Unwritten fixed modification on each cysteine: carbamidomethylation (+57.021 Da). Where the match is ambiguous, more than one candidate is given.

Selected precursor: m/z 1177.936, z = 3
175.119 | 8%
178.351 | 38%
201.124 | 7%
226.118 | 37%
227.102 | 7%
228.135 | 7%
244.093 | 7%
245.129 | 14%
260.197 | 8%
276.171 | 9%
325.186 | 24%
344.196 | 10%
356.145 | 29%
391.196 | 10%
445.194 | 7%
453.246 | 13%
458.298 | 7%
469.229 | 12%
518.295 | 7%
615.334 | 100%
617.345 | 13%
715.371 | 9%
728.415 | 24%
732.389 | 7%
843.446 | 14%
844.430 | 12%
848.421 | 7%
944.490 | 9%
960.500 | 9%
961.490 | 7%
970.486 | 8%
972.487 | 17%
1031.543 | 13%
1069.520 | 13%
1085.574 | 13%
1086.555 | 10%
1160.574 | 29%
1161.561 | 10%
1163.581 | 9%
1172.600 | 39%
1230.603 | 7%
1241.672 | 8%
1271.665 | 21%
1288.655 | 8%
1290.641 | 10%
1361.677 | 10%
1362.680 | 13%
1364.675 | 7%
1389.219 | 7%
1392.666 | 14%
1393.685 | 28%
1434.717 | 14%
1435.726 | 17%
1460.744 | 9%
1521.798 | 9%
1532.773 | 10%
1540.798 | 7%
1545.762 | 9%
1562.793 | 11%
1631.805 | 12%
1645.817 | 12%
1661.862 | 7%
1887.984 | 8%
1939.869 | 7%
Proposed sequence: FKELVDDLAMQAVANPQVQYVSIEDIPEEIK
P(correct): 99%
Molecular formula: C158H251N37O52S
Intensity explained: 65%
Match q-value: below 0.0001
Neutral mass: 3530.786 Da
Matched peaks: internal SI 201.124; internal PQ 226.118; internal PE 227.102; internal QV 228.135; y2 260.197; b2 276.171; internal PQV 325.186; internal PEE 356.145; internal VQY 391.196; internal SIED 445.194; internal PQVQ 453.246; internal IPEE 469.229; b4 518.295; y5 615.334; b6-NH3 715.371; y6 728.415; b6 732.389; y7 843.446; b8 960.500; y8 972.487; b9 1031.543; y9 1085.574; y10 1172.600; y11 1271.665; b11 1290.641; b12 1361.677; b12 isotope 1362.680; b25-H2O 2+ 1393.685; y12 1434.717; y12 isotope 1435.726; b13 1460.744; y13-NH3 1545.762; y13 1562.793; b15 1645.817; y14 1661.862

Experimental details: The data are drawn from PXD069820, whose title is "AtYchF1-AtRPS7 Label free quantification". The sample comes from Arabidopsis thaliana. Sample conditions: material: whole seedlings; time: 11 days old. Proteins were proteolysed with trypsin. The fragmentation method was HCD, and the measurements were made on Orbitrap Fusion Lumos.